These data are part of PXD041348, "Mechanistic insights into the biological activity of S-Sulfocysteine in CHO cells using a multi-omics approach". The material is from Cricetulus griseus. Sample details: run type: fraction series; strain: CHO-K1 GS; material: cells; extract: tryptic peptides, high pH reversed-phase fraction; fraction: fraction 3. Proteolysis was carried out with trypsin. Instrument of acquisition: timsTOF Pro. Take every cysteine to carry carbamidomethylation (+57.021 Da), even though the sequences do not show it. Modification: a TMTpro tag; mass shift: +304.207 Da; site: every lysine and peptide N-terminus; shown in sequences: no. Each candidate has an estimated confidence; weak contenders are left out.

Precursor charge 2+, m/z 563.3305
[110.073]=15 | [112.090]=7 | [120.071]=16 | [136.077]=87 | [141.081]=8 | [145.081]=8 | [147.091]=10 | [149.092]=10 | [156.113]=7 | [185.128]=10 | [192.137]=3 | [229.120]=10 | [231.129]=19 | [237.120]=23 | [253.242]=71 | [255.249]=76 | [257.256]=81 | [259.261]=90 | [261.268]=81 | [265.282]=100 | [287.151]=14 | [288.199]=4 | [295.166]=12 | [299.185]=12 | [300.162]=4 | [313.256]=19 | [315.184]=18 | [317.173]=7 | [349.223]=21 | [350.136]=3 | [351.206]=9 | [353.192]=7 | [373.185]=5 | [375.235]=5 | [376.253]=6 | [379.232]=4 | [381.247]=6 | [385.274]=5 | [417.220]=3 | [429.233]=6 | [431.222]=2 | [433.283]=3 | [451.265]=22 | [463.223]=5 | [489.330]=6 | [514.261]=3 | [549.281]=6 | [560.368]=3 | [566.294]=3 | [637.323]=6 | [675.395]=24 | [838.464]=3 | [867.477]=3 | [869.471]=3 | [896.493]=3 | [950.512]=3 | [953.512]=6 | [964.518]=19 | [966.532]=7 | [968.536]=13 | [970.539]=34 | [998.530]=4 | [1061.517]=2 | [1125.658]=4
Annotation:
288.199  y2
451.265  y3
566.294  y4
637.323  y5
376.253  b1
489.330  b2
560.368  b3
675.395  b4
838.464  b5
1125.658  prec
136.077  Imm-Y
Top candidate: AIADYLR (moderate); or ALADYIR (very low)
Precursor neutral mass: 1124.646 Da